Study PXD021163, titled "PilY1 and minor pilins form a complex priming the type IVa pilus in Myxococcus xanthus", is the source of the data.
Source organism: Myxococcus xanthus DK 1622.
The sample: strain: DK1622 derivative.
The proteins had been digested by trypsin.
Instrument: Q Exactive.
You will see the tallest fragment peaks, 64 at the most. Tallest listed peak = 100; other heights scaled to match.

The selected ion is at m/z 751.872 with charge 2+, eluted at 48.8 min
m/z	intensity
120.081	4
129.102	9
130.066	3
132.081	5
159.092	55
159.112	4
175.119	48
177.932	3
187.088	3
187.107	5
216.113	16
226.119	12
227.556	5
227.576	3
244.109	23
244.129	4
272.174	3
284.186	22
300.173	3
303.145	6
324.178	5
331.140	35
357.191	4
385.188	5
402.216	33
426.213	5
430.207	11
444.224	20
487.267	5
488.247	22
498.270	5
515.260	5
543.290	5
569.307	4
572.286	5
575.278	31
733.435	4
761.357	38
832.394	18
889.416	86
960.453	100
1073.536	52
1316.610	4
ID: VSGWLAGAWSPTDR
Reliability: 99%
PTMs: none; Theoretical neutral mass: 1501.7314 Da; Precursor neutral mass: 1501.729 Da
Fragment matches: 159.092: immonium W, 159.112: a2, 175.119: y1, 187.107: b2, 216.113: GW-CO internal, 226.119: b3-H2O, 244.109: GW internal, 244.129: b3, 272.174: WL-CO internal, 300.173: WL internal, 331.140: SGW internal, 357.191: GWL internal, 402.216: a4, 430.207: b4, 444.224: SGWL internal, 488.247: y4, 543.290: b5, 575.278: y5, 761.357: y6, 832.394: y7, 889.416: y8, 960.453: y9, 1073.536: y10